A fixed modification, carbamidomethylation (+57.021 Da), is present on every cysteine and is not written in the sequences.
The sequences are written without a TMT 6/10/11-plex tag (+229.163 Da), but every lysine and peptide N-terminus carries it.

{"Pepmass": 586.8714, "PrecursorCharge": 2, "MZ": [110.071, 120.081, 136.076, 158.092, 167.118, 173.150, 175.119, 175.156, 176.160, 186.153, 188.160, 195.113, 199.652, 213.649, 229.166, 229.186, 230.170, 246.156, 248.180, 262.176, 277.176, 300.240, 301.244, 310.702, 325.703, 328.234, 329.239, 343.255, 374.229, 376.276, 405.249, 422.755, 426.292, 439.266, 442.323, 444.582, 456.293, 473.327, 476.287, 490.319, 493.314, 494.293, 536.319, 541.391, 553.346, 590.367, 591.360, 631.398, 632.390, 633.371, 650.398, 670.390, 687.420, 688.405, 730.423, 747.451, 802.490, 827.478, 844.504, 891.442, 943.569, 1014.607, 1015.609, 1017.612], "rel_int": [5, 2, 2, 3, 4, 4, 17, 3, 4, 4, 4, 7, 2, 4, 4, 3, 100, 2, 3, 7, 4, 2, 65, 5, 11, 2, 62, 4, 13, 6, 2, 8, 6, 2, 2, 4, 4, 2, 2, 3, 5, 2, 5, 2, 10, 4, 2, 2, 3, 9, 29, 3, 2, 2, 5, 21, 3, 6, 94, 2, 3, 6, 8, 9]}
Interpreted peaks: [(158.092, "y1-NH3"), (167.118, "internal-PP-CO"), (175.119, "y1"), (195.113, "internal-PP"), (230.170, "whole tag"), (246.156, "y2"), (277.176, "y5(2+)"), (301.244, "a1"), (325.703, "y6(2+)"), (329.239, "b1"), (374.229, "y7(2+)"), (405.249, "internal-PPPI"), (422.755, "y8(2+)"), (426.292, "b2"), (439.266, "y4-NH3"), (456.293, "y4"), (476.287, "internal-PPPIA"), (536.319, "y5-NH3"), (553.346, "y5"), (633.371, "y6-NH3"), (650.398, "y6"), (730.423, "y7-NH3"), (747.451, "y7"), (827.478, "y8-NH3"), (844.504, "y8")]
Best hit: VPPPPPIAR
Est. probability: 0.99
Theoretical neutral mass: 1171.7280 Da; Explained intensity: 78%; Bonds covered: 7 of 8; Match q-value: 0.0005; Order taken from the database: P6-I7

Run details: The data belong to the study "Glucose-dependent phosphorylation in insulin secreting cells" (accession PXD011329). This sample is of Rattus norvegicus origin. The sample: strain: INS-1E; material: cell lysate; medium: Krebs-Ringer bicarbonate HEPES buffer; multiplexed conditions: high glucose 16.7 mM and low glucose 2.5 mM at 5, 30 and 60 min. Protease used: trypsin. MS/MS acquired on LTQ Orbitrap Elite.